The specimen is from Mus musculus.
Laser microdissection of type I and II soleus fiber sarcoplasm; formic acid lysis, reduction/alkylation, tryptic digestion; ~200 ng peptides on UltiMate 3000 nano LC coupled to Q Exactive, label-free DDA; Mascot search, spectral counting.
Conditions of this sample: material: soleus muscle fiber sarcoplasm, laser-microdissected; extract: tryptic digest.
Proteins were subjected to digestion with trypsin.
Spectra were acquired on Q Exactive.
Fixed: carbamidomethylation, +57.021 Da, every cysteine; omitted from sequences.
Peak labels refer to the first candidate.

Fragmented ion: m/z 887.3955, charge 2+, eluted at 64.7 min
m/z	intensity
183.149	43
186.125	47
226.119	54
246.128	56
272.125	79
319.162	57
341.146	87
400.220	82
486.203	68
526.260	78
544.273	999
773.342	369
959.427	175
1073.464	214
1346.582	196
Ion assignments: 319.162 (y3), 544.273 (y5), 773.342 (y8), 959.427 (y9), 1073.464 (y10), 1346.582 (y12), 272.125 (b3), 186.125 (y2-H2O), 526.260 (y5-H2O), 226.119 (PQ internal), 341.146 (DPQ internal)
Putative peptide: GVDGVCLNWGGDPQDGK 0.90
Modified residues: only the fixed ones; Chemical formula: C74H112N22O27S; Monoisotopic mass: 1772.7788 Da; Precursor mass error: -1.3 ppm; Explained intensity: 90%; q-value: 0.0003; Protein's organism: Mus musculus